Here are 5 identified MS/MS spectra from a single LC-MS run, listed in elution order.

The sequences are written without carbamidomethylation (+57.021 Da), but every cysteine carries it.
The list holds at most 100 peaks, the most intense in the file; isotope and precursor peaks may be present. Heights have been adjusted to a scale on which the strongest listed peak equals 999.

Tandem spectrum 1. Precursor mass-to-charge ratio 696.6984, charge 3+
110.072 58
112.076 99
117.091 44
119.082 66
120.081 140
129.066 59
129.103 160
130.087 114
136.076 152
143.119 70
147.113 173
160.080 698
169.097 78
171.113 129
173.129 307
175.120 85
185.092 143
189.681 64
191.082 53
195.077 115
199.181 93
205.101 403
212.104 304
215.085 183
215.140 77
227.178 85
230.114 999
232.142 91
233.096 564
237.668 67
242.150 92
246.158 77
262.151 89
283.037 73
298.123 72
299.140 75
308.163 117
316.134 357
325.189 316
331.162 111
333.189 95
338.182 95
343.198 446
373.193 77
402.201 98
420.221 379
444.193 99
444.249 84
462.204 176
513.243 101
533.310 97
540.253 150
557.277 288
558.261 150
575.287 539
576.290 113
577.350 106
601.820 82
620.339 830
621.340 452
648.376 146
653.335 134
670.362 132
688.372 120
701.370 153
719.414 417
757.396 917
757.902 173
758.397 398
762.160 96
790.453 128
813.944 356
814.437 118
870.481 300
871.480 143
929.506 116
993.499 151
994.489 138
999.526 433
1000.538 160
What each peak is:
mz,ion
110.07,imm(H)
175.12,y1
199.18,int. LI-28
205.10,a2
212.10,int. TQ-18
215.09,b2-18
227.18,int. LI
230.11,int. TQ
232.14,y2
233.10,b2
242.15,int. QL
316.13,b3-18
325.19,int. TQL-18
331.16,int. TTQ
333.19,y3
338.18,int. LHS
343.20,int. TQL
402.20,int. ISSN
420.22,y4
444.19,b4-18
444.25,int. TTQL
462.20,b4
533.31,y5
557.28,b5-18
558.26,b5-17
575.29,b5
576.29,b5+i
620.34,y6
621.34,y6+i
670.36,b6-18
688.37,b6
757.40,y7
758.40,y7+i
813.94,y15^2
870.48,y8
871.48,y8+i
999.53,y9
Best candidate: MTTQLISSNLELHSLSTGR, 99%

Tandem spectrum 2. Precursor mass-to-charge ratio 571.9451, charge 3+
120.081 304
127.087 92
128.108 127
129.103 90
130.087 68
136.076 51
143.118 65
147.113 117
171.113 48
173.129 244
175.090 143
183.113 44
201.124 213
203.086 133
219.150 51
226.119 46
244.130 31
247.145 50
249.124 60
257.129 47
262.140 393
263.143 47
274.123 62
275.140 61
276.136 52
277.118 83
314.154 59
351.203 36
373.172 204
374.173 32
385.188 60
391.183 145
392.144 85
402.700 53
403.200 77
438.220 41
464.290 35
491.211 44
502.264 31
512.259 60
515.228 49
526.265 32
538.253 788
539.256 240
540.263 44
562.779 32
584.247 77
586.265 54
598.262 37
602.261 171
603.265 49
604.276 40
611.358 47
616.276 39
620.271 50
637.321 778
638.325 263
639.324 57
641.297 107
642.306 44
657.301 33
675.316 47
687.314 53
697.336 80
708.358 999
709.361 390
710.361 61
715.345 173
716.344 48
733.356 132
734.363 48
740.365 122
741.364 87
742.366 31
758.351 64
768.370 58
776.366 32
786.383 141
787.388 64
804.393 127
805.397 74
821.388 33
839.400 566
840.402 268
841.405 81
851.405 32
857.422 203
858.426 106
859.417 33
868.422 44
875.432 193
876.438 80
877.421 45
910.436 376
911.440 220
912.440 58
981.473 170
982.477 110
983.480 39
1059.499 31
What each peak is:
mz,ion
120.08,imm(F)
129.10,y1-18
130.09,y1-17
143.12,int. AV-28
147.11,y1
171.11,int. AV
173.13,a2
175.09,int. AM-28
183.11,b2-18
201.12,b2
203.09,int. AM
219.15,int. VF-28
244.13,y2-18
247.15,int. VF
249.12,int. FE-28
262.14,y2
263.14,y2+i
274.12,int. AAM
277.12,int. FE
314.15,b3-18
373.17,y3-18
374.17,y3-18+i
391.18,y3
392.14,int. FED
515.23,b6-18
538.25,y4
539.26,y4+i
540.26,y4+2i
602.26,b7-18
603.27,b7-18+i
620.27,b7
637.32,y5
638.33,y5+i
639.32,y5+2i
708.36,y6
709.36,y6+i
710.36,y6+2i
715.35,b8-18
716.34,b8-18+i
733.36,b8
734.36,b8+i
786.38,b9-18
787.39,b9-18+i
804.39,b9
805.40,b9+i
821.39,y7-18
839.40,y7
840.40,y7+i
841.41,y7+2i
857.42,b10-18
858.43,b10-18+i
875.43,b10
876.44,b10+i
910.44,y8
911.44,y8+i
912.44,y8+2i
981.47,y9
982.48,y9+i
983.48,y9+2i
1059.50,b12-18
Best candidate: VTMGSGSLAAMAVFEDK, 99%

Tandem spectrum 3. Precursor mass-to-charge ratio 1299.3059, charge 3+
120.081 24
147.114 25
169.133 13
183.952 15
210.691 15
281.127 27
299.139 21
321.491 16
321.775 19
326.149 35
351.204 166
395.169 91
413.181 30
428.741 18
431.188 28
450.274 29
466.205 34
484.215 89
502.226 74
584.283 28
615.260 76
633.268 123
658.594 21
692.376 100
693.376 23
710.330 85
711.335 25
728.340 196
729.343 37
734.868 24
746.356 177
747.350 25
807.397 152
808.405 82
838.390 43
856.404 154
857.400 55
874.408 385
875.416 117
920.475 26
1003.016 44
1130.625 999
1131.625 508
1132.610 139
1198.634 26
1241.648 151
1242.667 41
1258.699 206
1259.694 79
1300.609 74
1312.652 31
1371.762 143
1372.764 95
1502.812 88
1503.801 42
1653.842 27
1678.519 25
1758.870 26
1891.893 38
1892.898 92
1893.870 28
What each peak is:
mz,ion
120.08,imm(F)
147.11,y1
351.20,y3
450.27,y4
692.38,y6
693.38,y6+i
807.40,y7
808.41,y7+i
1130.63,y10
1131.63,y10+i
1241.65,y11-17
1371.76,y12
1372.76,y12+i
Best candidate: VYSFDPVGSYQRDSFKAGGSASAM[Oxidation]LQPLLDNQVGFK, 90%

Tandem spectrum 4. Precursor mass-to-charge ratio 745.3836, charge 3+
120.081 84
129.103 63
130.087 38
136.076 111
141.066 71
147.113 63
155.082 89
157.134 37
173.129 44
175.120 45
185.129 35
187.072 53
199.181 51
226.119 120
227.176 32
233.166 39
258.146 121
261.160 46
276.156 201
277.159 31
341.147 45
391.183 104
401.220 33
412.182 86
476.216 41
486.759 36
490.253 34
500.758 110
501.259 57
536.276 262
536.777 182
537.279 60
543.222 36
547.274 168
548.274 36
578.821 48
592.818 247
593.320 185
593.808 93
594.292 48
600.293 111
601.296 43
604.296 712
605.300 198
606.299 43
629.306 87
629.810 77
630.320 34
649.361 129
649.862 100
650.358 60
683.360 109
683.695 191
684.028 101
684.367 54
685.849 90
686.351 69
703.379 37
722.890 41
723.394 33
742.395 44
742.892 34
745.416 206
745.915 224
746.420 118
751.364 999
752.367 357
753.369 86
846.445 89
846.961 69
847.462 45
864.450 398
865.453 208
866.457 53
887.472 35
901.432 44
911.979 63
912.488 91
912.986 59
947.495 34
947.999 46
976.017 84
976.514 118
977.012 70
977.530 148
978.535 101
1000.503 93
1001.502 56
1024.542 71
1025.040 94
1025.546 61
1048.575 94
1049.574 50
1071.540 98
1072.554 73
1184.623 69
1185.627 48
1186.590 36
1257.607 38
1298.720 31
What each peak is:
mz,ion
120.08,imm(F)
129.10,y1-18
130.09,y1-17
147.11,y1
155.08,int. PG
157.13,int. AL-28
185.13,int. AL
187.07,b2
199.18,int. LL-28
226.12,int. PGA
227.18,int. LL
233.17,int. LF-28
258.15,y2-18
261.16,int. LF
276.16,y2
277.16,y2+i
341.15,b4
391.18,y3
401.22,int. PFGV
412.18,b5
490.25,y4
543.22,b6
547.27,y5
548.27,y5+i
600.29,int. PGAMSR
601.30,int. PGAMSR+i
604.30,y6
605.30,y6+i
606.30,y6+2i
629.31,b13^2
629.81,b13^2+i
683.36,y20^3
683.70,y20^3+i
684.03,y20^3+2i
684.37,y20^3+3i
685.85,b14^2
686.35,b14^2+i
742.40,b15^2
742.89,b15^2+i
751.36,y7
752.37,y7+i
753.37,y7+2i
864.45,y8
865.45,y8+i
866.46,y8+2i
911.98,y17^2
912.49,y17^2+i
912.99,y17^2+2i
947.50,y18^2
948.00,y18^2+i
976.02,y19^2
976.51,y19^2+i
977.01,y19^2+2i
977.53,y9
978.54,y9+i
1024.54,y20^2
1025.04,y20^2+i
1025.55,y20^2+2i
1048.58,y10
1049.57,y10+i
1257.61,b13
Best candidate: ADPGAMSRPFGVALLFGGVDEK, 99%

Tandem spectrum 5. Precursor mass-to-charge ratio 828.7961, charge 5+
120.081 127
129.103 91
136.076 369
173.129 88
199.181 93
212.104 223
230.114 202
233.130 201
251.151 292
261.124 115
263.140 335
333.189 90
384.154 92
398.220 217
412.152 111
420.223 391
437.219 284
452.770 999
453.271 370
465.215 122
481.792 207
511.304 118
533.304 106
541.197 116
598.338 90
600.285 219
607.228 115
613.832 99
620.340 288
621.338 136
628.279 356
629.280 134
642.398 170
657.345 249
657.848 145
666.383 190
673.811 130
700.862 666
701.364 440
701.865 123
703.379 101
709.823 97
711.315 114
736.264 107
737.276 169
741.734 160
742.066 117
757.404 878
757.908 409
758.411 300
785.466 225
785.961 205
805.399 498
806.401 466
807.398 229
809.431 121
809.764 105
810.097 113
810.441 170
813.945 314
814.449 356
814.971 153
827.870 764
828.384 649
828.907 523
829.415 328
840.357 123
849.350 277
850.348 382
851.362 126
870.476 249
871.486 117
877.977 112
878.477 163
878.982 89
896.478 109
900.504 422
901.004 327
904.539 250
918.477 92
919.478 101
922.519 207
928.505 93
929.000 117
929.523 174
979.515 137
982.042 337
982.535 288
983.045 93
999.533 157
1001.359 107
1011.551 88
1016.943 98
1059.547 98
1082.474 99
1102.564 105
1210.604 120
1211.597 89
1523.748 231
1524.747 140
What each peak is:
mz,ion
120.08,imm(F)
136.08,imm(Y)
212.10,int. AGT-18
230.11,int. AGT
333.19,y3
398.22,b3
420.22,y4
533.30,y5
613.83,y11^2
620.34,y6
621.34,y6+i
657.35,y12^2
657.85,y12^2+i
700.86,y13^2
701.36,y13^2+i
701.87,y13^2+2i
757.40,y7
758.41,y7+i
809.43,b7
810.44,b7+i
813.95,y15^2
814.45,y15^2+i
870.48,y8
871.49,y8+i
877.98,y16^2
878.48,y16^2+i
878.98,y16^2+2i
919.48,y17-18^2
928.51,y17^2
929.00,y17^2+i
999.53,y9
Best candidate: HFISPNIYCCGAGTAADTDMTTQLISSNLELHSLSTGR at M+1, 85%

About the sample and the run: Organism: Homo sapiens. The method of fragmentation was HCD.